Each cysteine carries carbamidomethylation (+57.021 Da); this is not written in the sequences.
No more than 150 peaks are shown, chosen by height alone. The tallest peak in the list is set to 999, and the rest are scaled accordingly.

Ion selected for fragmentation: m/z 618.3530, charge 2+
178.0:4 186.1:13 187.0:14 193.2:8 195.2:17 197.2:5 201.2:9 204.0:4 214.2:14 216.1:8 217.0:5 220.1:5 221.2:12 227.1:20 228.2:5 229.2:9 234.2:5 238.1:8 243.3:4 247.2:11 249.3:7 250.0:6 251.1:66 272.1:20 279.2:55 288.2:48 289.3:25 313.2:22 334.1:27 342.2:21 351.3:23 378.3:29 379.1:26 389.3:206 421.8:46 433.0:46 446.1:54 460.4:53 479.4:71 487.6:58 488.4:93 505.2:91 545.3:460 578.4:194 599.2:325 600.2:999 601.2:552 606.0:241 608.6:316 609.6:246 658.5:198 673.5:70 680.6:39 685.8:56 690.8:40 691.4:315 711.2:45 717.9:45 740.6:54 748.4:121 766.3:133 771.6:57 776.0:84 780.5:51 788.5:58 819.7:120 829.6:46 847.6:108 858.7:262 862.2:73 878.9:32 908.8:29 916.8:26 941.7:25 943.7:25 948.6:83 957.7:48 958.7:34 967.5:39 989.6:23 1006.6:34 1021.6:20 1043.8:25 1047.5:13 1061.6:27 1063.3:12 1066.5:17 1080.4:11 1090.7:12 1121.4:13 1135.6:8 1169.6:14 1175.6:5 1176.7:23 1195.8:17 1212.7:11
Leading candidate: DYVSLLGVTLR
Certainty: almost certain, 99%
Modified residues: none
Theoretical neutral mass: 1234.6921 Da
Error: -0.6 ppm
Share of listed intensity explained: 36%
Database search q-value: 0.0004
Neutral mass: 1234.691 Da
Stretches of unproven order: D1-Y2
Fragment ions: a2 = 251.1 | b2 = 279.2 | y2 = 288.2 | b3 = 378.3 | y3 = 389.3 | y9^2+ = 479.4 | y4 = 488.4 | y5 = 545.3 | b5 = 578.4 | y6 = 658.5 | b6-H2O = 673.5 | b6 = 691.4 | b7 = 748.4 | y7 = 771.6 | b8-H2O = 829.6 | b8 = 847.6 | y8 = 858.7 | b9 = 948.6 | y9 = 957.7 | y9 13C = 958.7 | b10 = 1061.6

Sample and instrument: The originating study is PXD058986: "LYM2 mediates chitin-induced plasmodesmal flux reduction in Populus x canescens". The biological source of the sample is Populus tremula x Populus alba. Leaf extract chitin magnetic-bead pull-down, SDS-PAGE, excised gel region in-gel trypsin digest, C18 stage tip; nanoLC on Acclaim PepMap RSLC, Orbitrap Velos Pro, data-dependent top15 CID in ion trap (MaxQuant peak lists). Conditions of this sample: strain: INRA 717-1B4; material: leaf; extract: chitin bead affinity pull-down, SDS-PAGE gel slice in-gel tryptic digest. Enzyme used for proteolysis: trypsin. The instrument used was LTQ Orbitrap Velos. Fragment tolerance: 0.5 m/z.